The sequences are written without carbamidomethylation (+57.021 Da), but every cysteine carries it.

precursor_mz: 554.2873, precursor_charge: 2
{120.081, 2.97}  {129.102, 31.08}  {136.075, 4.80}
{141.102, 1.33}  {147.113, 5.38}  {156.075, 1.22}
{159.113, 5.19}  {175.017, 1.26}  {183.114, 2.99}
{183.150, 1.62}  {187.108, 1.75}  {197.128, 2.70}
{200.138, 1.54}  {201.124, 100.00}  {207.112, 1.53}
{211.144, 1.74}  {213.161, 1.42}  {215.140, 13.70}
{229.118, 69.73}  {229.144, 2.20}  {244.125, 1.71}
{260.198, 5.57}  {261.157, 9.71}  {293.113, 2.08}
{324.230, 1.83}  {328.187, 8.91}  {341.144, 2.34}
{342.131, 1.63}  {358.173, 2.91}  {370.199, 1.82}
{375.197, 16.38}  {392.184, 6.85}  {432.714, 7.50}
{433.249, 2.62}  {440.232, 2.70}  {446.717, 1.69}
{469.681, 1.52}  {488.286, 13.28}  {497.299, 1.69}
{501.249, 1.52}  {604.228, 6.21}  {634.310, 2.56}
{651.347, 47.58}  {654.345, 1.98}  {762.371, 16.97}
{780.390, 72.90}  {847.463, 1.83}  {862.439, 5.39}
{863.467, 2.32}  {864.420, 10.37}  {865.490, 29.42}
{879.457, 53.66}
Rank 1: DLVEYLNNK
Reliability: 0.99
Next best: none
Modifications: none; Calculated monoisotopic mass: 1106.5608 Da; Precursor error: -0.7 ppm; Share of listed intensity explained: 79%; Organism: Trichoplusia ni; Precursor neutral mass: 1106.560 Da; Order taken from the database: D1-L2
Peaks accounted for:
* 201.124 = a2
* 780.390 = y6
* 229.118 = b2
* 879.457 = y7
* 651.347 = y5
* 129.102 = y1-H2O
* 762.371 = y6-H2O
* 375.197 = y3
* 488.286 = y4
* 261.157 = y2
* 328.187 = b3
* 392.184 = int VEY
* 862.439 = y7-NH3
* 147.113 = y1
* 136.075 = Imm-Y
* 358.173 = y3-NH3
* 440.232 = y7++
* 293.113 = int EY
* 213.161 = int LV

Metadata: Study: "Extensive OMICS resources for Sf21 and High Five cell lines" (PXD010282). Species in the dataset: Spodoptera frugiperda and Trichoplusia ni. Proteogenomic resource study building genome assemblies and gene predictions for the insect cell lines Sf21 (Spodoptera frugiperda) and High Five (Trichoplusia ni). Deep proteomes of each cell line were acquired to validate predicted genes; there is no experimental treatment. The sample: strain: High Five; material: cells; extract: tryptic peptides, high pH reversed-phase prefractionated; method: MaxQuant Andromeda peak list, HCD FTMS. Cleavage enzyme: trypsin. Multiply charged fragments may be listed at their singly charged m/z, since the data were charge-deconvoluted.